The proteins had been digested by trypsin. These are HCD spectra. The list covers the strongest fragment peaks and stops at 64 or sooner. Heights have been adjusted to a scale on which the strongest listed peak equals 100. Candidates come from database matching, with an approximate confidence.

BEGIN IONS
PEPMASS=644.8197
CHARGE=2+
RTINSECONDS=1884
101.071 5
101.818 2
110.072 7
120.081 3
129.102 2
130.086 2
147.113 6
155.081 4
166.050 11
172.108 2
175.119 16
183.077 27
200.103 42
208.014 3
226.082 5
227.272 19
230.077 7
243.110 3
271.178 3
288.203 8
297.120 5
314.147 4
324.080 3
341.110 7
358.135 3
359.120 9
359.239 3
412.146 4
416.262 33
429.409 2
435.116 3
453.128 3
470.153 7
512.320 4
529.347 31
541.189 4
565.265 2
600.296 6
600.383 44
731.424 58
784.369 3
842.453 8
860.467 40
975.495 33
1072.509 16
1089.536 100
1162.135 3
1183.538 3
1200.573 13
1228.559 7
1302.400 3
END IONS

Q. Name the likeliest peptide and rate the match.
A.
1. AQNDEMALGALR | 99%

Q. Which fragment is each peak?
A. {"1089.536": "y10", "731.424": "y7", "600.383": "y6", "200.103": "b2", "860.467": "y8", "416.262": "y4", "975.495": "y9", "529.347": "y5", "183.077": "b2-NH3", "1072.509": "y10-NH3", "175.119": "y1", "1200.573": "y11-NH3", "359.120": "NDE internal", "842.453": "y8-H2O", "288.203": "y2", "341.110": "NDE-H2O internal", "230.077": "ND internal", "600.296": "y11-H2O 2+", "297.120": "b3-NH3", "101.071": "imm. Q", "314.147": "b3", "512.320": "y5-NH3", "412.146": "b4-NH3", "541.189": "b5-NH3", "243.110": "QN internal", "358.135": "QND internal", "359.239": "y3", "271.178": "y2-NH3", "172.108": "a2"}

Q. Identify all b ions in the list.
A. b2 and b3.

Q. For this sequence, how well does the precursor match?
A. Using the theoretical m/z of 644.8193, one obtains an error of +0.6 ppm.